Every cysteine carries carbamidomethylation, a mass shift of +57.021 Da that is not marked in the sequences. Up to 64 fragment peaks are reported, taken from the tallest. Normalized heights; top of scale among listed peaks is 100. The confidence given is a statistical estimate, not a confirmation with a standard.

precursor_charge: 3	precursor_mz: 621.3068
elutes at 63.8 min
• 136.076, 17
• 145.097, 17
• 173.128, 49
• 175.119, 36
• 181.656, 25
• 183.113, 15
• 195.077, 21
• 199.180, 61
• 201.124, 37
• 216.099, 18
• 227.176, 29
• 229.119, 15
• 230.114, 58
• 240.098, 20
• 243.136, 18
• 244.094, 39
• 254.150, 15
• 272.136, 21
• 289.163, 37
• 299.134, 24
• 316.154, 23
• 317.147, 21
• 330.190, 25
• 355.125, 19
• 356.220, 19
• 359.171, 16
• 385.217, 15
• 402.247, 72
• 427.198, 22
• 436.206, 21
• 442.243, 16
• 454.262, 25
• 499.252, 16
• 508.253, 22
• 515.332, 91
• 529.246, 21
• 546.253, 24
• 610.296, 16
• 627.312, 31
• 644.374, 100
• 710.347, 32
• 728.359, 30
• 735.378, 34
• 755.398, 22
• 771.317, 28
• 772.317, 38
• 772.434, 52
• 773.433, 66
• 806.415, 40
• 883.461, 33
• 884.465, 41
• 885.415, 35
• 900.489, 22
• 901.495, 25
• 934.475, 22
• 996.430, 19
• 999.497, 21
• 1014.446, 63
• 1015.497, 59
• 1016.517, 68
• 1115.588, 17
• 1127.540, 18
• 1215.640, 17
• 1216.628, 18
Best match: ATVGEVGNAEQANINW[Trp->Kynurenin]GK - 35%
Observed mass: 1860.899 Da
Matched peaks: {"145.097": "a2", "254.150": "b3-H2O", "508.253": "y4", "710.347": "b8-H2O", "728.359": "b8", "735.378": "y6", "806.415": "y7", "934.475": "y8", "1127.540": "b12"}

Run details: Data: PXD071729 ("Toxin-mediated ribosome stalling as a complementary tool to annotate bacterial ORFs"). This sample is of Mycobacterium tuberculosis H37Rv origin. The enzyme used for digestion was trypsin. MS/MS acquired on Orbitrap Eclipse.